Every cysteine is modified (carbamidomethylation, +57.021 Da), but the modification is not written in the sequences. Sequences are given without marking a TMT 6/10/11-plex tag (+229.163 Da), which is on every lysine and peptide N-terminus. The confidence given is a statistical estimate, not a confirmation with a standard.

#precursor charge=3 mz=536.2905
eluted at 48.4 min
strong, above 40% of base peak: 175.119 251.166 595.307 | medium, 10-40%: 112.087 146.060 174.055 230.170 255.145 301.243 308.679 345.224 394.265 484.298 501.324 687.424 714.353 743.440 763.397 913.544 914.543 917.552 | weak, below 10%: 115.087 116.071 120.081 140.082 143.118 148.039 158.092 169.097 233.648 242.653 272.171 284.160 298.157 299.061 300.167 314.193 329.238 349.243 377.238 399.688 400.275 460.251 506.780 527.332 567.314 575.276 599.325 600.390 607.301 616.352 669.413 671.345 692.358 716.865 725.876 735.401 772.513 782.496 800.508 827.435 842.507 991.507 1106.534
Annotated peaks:
* 175.12 = y1
* 501.32 = y4
* 251.17 = y4^2
* 616.35 = y5
* 308.68 = y5^2
* 506.78 = y9^2
* 377.24 = b1
* 595.31 = b2
* 692.36 = b3
* 763.40 = b4
* 991.51 = b6
* 1106.53 = b7
* 158.09 = y1-17
* 314.19 = y2-17
* 484.30 = y4-17
* 242.65 = y4-17^2
* 599.33 = y5-17
* 300.17 = y5-17^2
* 714.35 = y6-17
* 827.44 = y7-17
* 607.30 = y10-17^2
* 349.24 = a1
* 567.31 = a2
* 735.40 = a4
* 169.10 = PA internal
* 112.09 = immonium R-17
* 120.08 = immonium F
* 230.17 = intact tag
Best hit: FW[Dioxidation]PAIDDGLRR - 0.90
Mods: dioxidation on W2
Precursor error: +1.9 ppm
Bonds covered: 7 of 10
Source protein: 5'-3' exonuclease PLD3 (Pld3, Q5FVH2)
Species: Rattus norvegicus
Order not fixed by the main ion series: I5-D6, G8-R10

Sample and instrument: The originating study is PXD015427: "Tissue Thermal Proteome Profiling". The sample comes from Rattus norvegicus. Digestion: trypsin. Mass spectrometer: Q Exactive. Fragmentation method: HCD.